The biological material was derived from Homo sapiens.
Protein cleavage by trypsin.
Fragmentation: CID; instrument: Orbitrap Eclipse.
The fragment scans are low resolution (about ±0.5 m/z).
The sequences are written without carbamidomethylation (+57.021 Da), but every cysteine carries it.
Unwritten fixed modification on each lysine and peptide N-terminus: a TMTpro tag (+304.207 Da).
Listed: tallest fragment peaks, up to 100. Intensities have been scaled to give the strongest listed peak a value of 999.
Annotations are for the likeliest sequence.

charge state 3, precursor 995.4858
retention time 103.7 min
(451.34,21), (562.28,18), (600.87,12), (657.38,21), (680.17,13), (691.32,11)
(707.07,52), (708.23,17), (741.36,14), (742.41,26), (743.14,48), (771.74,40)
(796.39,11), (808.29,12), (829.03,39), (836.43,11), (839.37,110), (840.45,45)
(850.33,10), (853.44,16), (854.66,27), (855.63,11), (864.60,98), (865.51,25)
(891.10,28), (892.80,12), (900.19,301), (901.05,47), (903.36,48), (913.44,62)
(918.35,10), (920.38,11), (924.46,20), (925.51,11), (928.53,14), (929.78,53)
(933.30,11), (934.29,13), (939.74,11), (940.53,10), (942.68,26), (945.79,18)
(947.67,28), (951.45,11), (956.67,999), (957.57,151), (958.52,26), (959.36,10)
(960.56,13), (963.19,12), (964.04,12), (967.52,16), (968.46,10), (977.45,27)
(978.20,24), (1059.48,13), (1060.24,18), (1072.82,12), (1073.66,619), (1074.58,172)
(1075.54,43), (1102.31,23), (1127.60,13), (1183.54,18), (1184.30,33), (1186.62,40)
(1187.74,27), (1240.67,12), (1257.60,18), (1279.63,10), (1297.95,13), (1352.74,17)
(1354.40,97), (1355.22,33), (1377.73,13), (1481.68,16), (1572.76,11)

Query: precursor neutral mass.
First m/z − 1.00728, then × 3: 2983.436 Da.

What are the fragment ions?
y7 (839.37), y10 (1186.62), b5 (854.66), b9 2+ (657.38), b10 2+ (707.07), b11 2+ (771.74), b12 2+ (829.03), b13 2+ (864.60), b14 2+ (900.19), b15 2+ (956.67), b18 2+ (1102.31), b22 2+ (1354.40), b14-H2O 2+ (891.10), b15-H2O 2+ (947.67), y9 or b17 2+ (1073.66), y7 M+1 (840.45), b5 M+1 (855.63), y10 M+1 (1187.74)

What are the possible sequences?
ADIIHACDIVEDAAIAYGYNNIQM (0.99)